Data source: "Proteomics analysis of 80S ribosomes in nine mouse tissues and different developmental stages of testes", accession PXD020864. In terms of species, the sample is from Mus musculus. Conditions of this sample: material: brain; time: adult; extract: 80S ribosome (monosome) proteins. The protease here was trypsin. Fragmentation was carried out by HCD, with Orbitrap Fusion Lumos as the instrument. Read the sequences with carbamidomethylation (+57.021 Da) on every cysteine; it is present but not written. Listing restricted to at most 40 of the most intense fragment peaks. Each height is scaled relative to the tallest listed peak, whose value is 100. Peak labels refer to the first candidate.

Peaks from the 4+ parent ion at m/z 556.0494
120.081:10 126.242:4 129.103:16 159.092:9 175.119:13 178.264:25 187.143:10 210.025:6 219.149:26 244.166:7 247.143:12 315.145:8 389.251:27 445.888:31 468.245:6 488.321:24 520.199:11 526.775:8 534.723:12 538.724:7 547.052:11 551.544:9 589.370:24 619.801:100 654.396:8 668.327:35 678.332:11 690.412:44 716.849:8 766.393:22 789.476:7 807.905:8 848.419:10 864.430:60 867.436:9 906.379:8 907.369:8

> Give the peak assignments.
y(1) +R	175.119
y(3) +LT	389.251
y(4) +V	488.321
y(5) +T	589.370
y(6) +T	690.412
y(7) +V	789.476
b(8)(2+)	526.775
b(10)(2+) +EG	619.801
b(11)(2+) +P	668.327
b(11)(3+)	445.888
b(12)(2+) +P	716.849
b(13)(2+) +V	766.393
b(15)(2+) +TT	867.436
b(14)-18(2+)	807.905
parent-18(4+)	551.544

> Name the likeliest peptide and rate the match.
* KCDLHRLEEGPPVTTVLTR - 99%

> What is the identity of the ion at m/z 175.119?
m/z 175.119 = y(1); the last residue (R), charge 1+.

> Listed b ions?
b8, b10, b11, b12, b13 and b15.